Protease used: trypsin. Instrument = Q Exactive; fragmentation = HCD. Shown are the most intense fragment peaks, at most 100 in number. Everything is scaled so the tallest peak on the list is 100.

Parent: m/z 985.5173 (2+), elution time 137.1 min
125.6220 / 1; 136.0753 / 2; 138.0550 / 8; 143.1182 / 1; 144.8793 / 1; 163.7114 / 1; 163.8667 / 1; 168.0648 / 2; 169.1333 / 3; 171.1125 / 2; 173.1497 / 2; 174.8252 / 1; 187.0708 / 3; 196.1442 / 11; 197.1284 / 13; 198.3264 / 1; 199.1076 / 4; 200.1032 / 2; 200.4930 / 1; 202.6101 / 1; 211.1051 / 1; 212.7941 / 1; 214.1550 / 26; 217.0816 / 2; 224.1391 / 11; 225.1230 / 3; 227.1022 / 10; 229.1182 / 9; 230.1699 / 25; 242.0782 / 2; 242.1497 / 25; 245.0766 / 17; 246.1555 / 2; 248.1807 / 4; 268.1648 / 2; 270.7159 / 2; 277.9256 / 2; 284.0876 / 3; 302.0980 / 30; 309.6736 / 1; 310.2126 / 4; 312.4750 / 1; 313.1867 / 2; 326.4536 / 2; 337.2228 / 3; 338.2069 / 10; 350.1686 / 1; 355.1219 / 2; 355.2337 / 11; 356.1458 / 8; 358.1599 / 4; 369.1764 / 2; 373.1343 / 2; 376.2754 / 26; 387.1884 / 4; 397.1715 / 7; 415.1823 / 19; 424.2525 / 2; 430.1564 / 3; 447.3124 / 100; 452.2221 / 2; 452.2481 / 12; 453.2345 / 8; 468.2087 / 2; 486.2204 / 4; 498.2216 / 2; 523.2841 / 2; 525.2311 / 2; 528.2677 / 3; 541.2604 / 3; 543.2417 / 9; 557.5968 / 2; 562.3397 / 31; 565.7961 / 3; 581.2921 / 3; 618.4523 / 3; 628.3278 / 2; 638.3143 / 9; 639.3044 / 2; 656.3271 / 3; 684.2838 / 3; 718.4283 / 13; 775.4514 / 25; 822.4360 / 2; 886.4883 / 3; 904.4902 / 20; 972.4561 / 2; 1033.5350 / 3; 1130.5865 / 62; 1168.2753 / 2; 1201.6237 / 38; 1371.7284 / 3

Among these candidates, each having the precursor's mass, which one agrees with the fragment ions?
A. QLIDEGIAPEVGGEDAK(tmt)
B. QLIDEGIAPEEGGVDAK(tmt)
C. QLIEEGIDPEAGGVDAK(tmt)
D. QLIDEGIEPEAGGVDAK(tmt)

It's B: QLIDEGIAPEEGGVDAK(tmt). Matches among the b and y ions: 12 for A, 14 for B, 7 for C and 10 for D.

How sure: 99%
Annotation: 447.3124 -> y2; 1130.5865 -> y9; 1201.6237 -> y10; 562.3397 -> y3; 302.0980 -> internal-DEG; 214.1550 -> a2; 376.2754 -> y1; 230.1699 -> cleaved tag; 242.1497 -> b2; 775.4514 -> y6; 904.4902 -> y7; 415.1823 -> internal-IDEG; 245.0766 -> internal-DE; 718.4283 -> y5; 452.2481 -> b4-H2O; 224.1391 -> b2-H2O; 355.2337 -> b3; 338.2069 -> b3-NH3; 227.1022 -> internal-PE; 638.3143 -> b6-H2O; 229.1182 -> internal-ID; 453.2345 -> b4-NH3; 356.1458 -> internal-PEE; 358.1599 -> internal-IDE; 199.1076 -> internal-PE-CO; 656.3271 -> b6; 581.2921 -> b5-H2O; 1033.5350 -> y8; 1371.7284 -> y12; 225.1230 -> b2-NH3; 284.0876 -> internal-DEG-H2O; 886.4883 -> y7-H2O; 565.7961 -> y9++; 337.2228 -> b3-H2O; 187.0708 -> internal-EG; 217.0816 -> internal-DE-CO; 822.4360 -> b8-H2O; 628.3278 -> a6; 171.1125 -> internal-GI; 373.1343 -> internal-EEGG; 143.1182 -> internal-GI-CO